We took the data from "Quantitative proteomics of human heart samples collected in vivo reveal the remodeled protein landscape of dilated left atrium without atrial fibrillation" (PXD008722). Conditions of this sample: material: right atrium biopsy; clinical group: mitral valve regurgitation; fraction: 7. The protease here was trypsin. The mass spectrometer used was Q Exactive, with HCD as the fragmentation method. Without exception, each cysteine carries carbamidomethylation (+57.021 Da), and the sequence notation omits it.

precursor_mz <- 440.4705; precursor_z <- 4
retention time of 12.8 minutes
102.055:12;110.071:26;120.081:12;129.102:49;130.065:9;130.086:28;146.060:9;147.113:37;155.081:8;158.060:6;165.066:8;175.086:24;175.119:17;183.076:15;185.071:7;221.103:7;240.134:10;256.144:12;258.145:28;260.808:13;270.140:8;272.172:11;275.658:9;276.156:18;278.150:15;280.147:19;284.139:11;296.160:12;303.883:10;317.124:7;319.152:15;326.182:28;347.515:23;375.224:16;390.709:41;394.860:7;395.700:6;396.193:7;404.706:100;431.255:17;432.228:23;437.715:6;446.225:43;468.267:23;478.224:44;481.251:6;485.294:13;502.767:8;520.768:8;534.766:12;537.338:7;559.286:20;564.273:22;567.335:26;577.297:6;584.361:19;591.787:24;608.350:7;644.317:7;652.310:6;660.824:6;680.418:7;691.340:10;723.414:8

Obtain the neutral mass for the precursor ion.
Evaluating 4 × (m/z − 1.00728) gives 1757.853 Da.

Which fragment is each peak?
{"y1 +K": 147.113, "y2 +E": 276.156, "y3 +V": 375.224, "y4 +W[Oxidation]": 577.297, "y5 +N": 691.340, "b6^2+": 404.706, "b6^3+": 270.140, "b7^2+ +M[Oxidation]": 478.224, "b7^3+": 319.152, "b8^2+ +I": 534.766, "b9^2+ +N": 591.787, "b9^3+": 394.860, "y1-H2O": 129.102, "y1-NH3": 130.086, "y2-H2O": 258.145, "y4-H2O": 559.286, "y4-H2O^2+": 280.147, "b6-H2O^2+": 395.700, "b6-NH3^2+": 396.193, "Imm-E": 102.055, "Imm-H": 110.071}

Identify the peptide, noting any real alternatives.
1. RKEQEHM[Oxidation]INW[Oxidation]VEK, fairly confident, 90%

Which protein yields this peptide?
ATP synthase peripheral stalk subunit b, mitochondrial (ATP5PB, P24539), residues 209 to 221.

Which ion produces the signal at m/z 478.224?
At m/z 478.224 the ion is b7^2+, which denotes the first 7 residues (RKEQEHM), charge 2+.